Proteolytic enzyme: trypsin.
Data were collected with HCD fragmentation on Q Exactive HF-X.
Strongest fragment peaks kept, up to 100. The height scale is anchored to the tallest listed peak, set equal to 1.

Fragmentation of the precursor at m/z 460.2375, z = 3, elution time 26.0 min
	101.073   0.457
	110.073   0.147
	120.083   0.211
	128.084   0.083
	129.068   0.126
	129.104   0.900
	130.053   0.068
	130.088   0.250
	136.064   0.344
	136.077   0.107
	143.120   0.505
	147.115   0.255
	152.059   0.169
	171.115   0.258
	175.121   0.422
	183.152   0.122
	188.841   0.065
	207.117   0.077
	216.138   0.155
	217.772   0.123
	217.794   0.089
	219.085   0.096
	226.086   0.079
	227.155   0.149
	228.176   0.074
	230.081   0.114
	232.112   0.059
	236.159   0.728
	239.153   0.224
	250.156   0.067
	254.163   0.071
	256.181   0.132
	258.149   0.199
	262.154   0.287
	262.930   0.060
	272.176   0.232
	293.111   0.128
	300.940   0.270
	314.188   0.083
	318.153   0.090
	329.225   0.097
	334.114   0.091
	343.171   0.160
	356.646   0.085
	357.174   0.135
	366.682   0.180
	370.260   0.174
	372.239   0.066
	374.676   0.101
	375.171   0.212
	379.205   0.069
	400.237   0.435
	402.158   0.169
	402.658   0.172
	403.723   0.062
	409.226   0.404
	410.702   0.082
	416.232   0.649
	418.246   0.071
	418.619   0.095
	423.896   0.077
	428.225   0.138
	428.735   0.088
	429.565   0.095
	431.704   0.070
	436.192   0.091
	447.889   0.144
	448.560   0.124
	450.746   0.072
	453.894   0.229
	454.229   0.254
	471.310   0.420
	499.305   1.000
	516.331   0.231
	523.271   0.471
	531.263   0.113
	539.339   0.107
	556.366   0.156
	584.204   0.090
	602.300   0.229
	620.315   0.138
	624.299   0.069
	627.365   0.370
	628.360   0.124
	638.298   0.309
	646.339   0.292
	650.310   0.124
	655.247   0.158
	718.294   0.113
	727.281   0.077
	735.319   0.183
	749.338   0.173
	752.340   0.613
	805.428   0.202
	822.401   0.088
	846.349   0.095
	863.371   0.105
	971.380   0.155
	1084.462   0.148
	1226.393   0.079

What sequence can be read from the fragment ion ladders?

The precursor ion (m/z 460.2375, charge 3+) has a neutral mass of 1377.691 Da.

y series, C-terminal end first, starting from the mass of water plus a proton (19.018):
y1 175.121: +156.103 = R
y2 262.154: +87.033 = S
y3 409.226: +147.072 = F
y4 523.271: +114.045 = N
y5 638.298: +115.027 = D
y6 752.340: +114.042 = N
MH+ - last y ion: 626.36 = a gap of unknown composition

b ions, from the N-terminus, starting at a proton (1.007):
b2 256.181: +255.174 = perhaps R + V (order unknown)
b4 400.237: +144.056 = perhaps G + S (order unknown)
b5 499.305: +99.068 = V
b6 627.365: +128.060 = Q

These singly charged ions give only part of the sequence: [255.174 Da][144.056 Da]VQNDNFSR.

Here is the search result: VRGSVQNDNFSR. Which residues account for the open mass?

Gap 255.174 -> VR (255.170)
Gap 144.056 -> GS (144.053)
The whole peptide comes to 1377.675 Da, against 1377.691 measured.

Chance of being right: 0.99
Interpreted peaks: {"175.121": "y1", "262.154": "y2", "409.226": "y3", "523.271": "y4", "638.298": "y5", "752.340": "y6", "256.181": "b2", "400.237": "b4", "499.305": "b5", "250.156": "b5²⁺", "627.365": "b6", "314.188": "b6²⁺", "735.319": "y6-NH3", "863.371": "y7-NH3", "431.704": "y7-H2O²⁺", "239.153": "b2-NH3", "372.239": "a4", "471.310": "a5", "101.073": "Imm-Q", "120.083": "Imm-F"}